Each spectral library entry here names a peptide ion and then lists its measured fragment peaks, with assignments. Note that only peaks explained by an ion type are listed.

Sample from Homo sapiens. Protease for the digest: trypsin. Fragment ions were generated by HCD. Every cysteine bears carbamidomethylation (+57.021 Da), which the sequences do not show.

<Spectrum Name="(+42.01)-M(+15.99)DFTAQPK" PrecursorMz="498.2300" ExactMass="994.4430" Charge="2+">
<x>120.081 129.103 147.113 162.059 172.109 190.054 200.104 226.155 244.166 305.081 354.214 355.198 364.152 372.225 424.155 435.189 443.263 452.149 466.230 535.187 544.312 553.202 606.227 691.380 788.395 806.407</x>
<rel_int>0.03 0.05 0.03 0.07 0.05 0.81 0.09 0.04 0.30 0.19 0.03 0.04 0.04 0.03 0.03 0.03 0.10 0.05 0.17 0.04 0.28 0.04 0.04 0.17 0.06 1.00</rel_int>
<ann>"imm(F)" "y1-H2O" "y1" "a1" "internal-AQ-CO" "b1" "internal-AQ" "y2-H2O" "y2" "b2" "y3-H2O" "y3-NH3" "internal-DFT" "y3" "a3" "internal-DFTA" "y4" "b3" "prec-CH4SO^2" "b4-H2O" "y5" "b4" "b5-H2O" "y6" "y7-H2O" "y7"</ann>
</Spectrum>
Confidence: very high

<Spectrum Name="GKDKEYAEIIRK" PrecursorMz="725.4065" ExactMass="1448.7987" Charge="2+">
<x>129.102 136.076 169.097 186.124 244.129 283.140 301.150 303.213 355.159 373.172 416.296 429.246 529.381 540.276 558.287 575.335 632.848 652.354 658.423 696.896 716.403 721.350 729.461 875.495 892.524 921.431 1003.556 1021.567 1149.661 1264.687</x>
<rel_int>1.00 0.12 0.09 0.39 0.23 0.15 0.36 0.13 0.10 0.07 0.08 0.19 0.20 0.28 0.12 0.21 0.17 0.12 0.16 0.08 0.14 0.09 0.48 0.06 0.93 0.07 0.09 0.89 0.32 0.31</rel_int>
<ann>"y1-H2O" "imm(Y)" "b2-NH3" "b2" "internal-KD" "b3-H2O" "b3" "y2" "internal-DKE-H2O" "internal-DKE" "y3" "b4" "y4" "b5-H2O" "b5" "y9^2" "y10^2" "b11^2" "y5" "y11^2" "prec-H2O^2" "b6" "y6" "y7-NH3" "y7" "b8" "y8-H2O" "y8" "y9" "y10"</ann>
</Spectrum>
Confidence: very high

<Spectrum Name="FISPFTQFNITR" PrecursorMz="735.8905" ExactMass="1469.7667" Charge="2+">
<x>157.097 175.119 185.092 201.123 217.134 230.112 231.113 233.165 245.129 249.122 259.140 261.160 262.118 276.166 314.151 328.165 330.181 332.158 346.176 348.192 372.227 389.250 390.176 433.207 474.236 486.264 503.293 504.768 553.294 562.299 605.814 633.334 650.362 760.416 761.397 778.421 879.467 1008.527 1026.536 1106.568 1123.587 1193.601 1210.621</x>
<rel_int>0.16 0.19 0.15 0.06 0.31 0.09 0.05 1.00 0.18 0.02 0.07 0.29 0.06 0.13 0.08 0.03 0.02 0.09 0.09 0.08 0.02 0.06 0.02 0.03 0.02 0.05 0.17 0.03 0.09 0.20 0.10 0.02 0.39 0.02 0.07 0.38 0.77 0.03 0.48 0.03 0.75 0.06 0.74</rel_int>
<ann>"internal-SP-CO" "y1" "internal-SP" "internal-IS" "internal-PF-CO" "internal-TQ" "internal-FT-H2O" "a2" "internal-PF" "internal-FT" "y2-NH3" "b2" "internal-FN" "y2" "internal-SPF-H2O" "internal-PFT-H2O" "b3-H2O" "internal-SPF" "internal-PFT" "b3" "y3-NH3" "y3" "internal-QFN" "internal-SPFT" "internal-PFTQ" "y4-NH3" "y4" "y8-H2O^2" "y9-H2O^2" "y9^2" "y10^2" "y5-NH3" "y5" "y6-H2O" "y6-NH3" "y6" "y7" "y8-H2O" "y8" "y9-NH3" "y9" "y10-NH3" "y10"</ann>
</Spectrum>
Confidence: very high

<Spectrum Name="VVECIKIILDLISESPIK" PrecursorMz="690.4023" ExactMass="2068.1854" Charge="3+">
<x>102.056 129.103 130.087 147.113 157.098 171.149 183.149 185.092 199.144 199.180 201.123 211.145 217.083 227.176 229.118 242.186 246.127 260.197 272.070 274.121 290.080 298.175 328.187 342.202 355.269 357.249 403.165 426.270 444.282 488.218 573.324 601.306 660.355 773.440 824.469 842.479 886.518 955.559 1001.553 1183.669 1227.710</x>
<rel_int>0.08 0.59 0.10 0.27 0.04 1.00 0.24 0.10 0.39 0.13 0.21 0.12 0.04 0.08 0.22 0.13 0.05 0.08 0.10 0.07 0.21 0.05 0.04 0.12 0.04 0.66 0.10 0.09 0.45 0.12 0.14 0.09 0.85 0.42 0.07 0.24 0.12 0.07 0.22 0.12 0.11</rel_int>
<ann>"imm(E)" "y1-H2O" "y1-NH3" "y1" "internal-SP-CO" "a2" "internal-PI-CO" "internal-SP" "b2" "internal-II-CO" "internal-IS" "internal-PI" "internal-SE" "internal-II" "internal-VE" "y2-H2O" "internal-CI-CO" "y2" "internal-EC-H2O" "internal-CI" "internal-EC" "internal-SPI" "b3" "internal-ILD" "internal-IKI" "y3" "internal-ECI" "y4-H2O" "y4" "b4" "y5" "b5" "y6" "y7" "b7-H2O" "b7" "y8" "b8" "y9" "b10" "y11"</ann>
</Spectrum>
Confidence: very high

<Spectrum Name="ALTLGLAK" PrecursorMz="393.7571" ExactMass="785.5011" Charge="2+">
<x>129.102 130.087 143.118 147.113 157.133 171.113 185.128 187.144 197.130 200.140 201.124 215.140 218.150 242.151 268.166 272.160 284.197 286.179 331.239 349.235 384.754 388.254 438.276 456.282 501.339 551.351 602.387 697.463 715.474</x>
<rel_int>0.23 0.09 0.03 0.17 0.81 0.03 0.21 0.19 0.03 0.04 0.04 0.13 0.19 0.03 0.03 0.18 0.02 0.03 0.06 0.04 0.08 0.39 0.08 0.03 0.22 0.02 1.00 0.04 0.04</rel_int>
<ann>"y1-H2O" "y1-NH3" "internal-LG-CO" "y1" "a2" "internal-LG" "b2" "internal-LT-CO" "internal-LT-H2O" "y2-H2O" "y2-NH3" "internal-LT" "y2" "internal-GLA" "b3-H2O" "internal-TLG" "internal-LGL" "b3" "y3" "y7-H2O^2" "prec-H2O^2" "y4" "b5-H2O" "b5" "y5" "b6-H2O" "y6" "y7-H2O" "y7"</ann>
</Spectrum>
Confidence: very high